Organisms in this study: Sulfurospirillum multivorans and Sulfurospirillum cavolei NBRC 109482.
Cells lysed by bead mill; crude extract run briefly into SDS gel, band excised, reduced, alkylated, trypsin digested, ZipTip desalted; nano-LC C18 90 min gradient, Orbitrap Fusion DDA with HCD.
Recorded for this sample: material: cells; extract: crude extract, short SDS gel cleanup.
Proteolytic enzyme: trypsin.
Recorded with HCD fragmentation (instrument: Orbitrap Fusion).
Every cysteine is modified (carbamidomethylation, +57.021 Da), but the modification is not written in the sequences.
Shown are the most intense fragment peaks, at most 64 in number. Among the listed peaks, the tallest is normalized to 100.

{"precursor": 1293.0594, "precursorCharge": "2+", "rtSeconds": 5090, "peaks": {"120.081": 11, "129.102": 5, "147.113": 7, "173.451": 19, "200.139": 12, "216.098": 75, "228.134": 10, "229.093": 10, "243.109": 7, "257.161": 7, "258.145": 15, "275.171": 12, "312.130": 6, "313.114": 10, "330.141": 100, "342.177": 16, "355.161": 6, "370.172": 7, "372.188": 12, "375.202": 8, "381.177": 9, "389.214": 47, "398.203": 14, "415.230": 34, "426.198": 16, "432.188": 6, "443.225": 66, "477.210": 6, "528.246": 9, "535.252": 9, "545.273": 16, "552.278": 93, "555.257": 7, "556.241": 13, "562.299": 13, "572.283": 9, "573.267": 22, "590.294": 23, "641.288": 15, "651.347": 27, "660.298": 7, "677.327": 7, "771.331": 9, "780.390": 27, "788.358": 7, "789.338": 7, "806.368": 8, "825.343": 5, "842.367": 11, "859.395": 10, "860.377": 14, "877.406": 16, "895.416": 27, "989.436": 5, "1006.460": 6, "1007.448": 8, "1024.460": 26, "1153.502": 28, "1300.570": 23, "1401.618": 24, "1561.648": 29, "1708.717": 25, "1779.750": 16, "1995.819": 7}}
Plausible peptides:
* TNNLFSEAFCTFEEDEVYNQK - very high
Chemical formula: C113H161N27O41S | Precursor error: -0.8 ppm | Backbone bonds with an ion: 17 of 20 | From protein: Argininosuccinate synthase (argG, A0AA86ANM8) | Protein positions: 363-383 | Neutral mass: 2584.104 Da | Stretches of unproven order: T1-N2, F9-C10
Marked peaks: Imm-F at 120.08, y_1-H2O at 129.10, y_1 at 147.11, int(NL-CO) at 200.14, b_2 at 216.10, int(NL) at 228.13, int(NN) at 229.09, int(NQ) at 243.11, y_2-H2O at 257.16, y_2-NH3 at 258.15, y_2 at 275.17, b_3-H2O at 312.13, b_3-NH3 at 313.11, b_3 at 330.14, int(NNL) at 342.18, y_3-NH3 at 372.19, int(NLF) at 375.20, y_3 at 389.21, a_4 at 415.23, b_4-NH3 at 426.20, b_4 at 443.23, y_4-NH3 at 535.25, y_4 at 552.28, a_5 at 562.30, b_5-H2O at 572.28, b_5-NH3 at 573.27, b_5 at 590.29, y_5 at 651.35, b_6-NH3 at 660.30, b_6 at 677.33, y_6 at 780.39, b_7-H2O at 788.36, b_7-NH3 at 789.34, b_7 at 806.37, b_8-H2O at 859.40, b_8-NH3 at 860.38, b_8 at 877.41, y_7 at 895.42, b_9-H2O at 1006.46, b_9-NH3 at 1007.45, y_9 at 1153.50, y_10 at 1300.57, y_11 at 1401.62, y_13 at 1708.72, y_14 at 1779.75, y_16 at 1995.82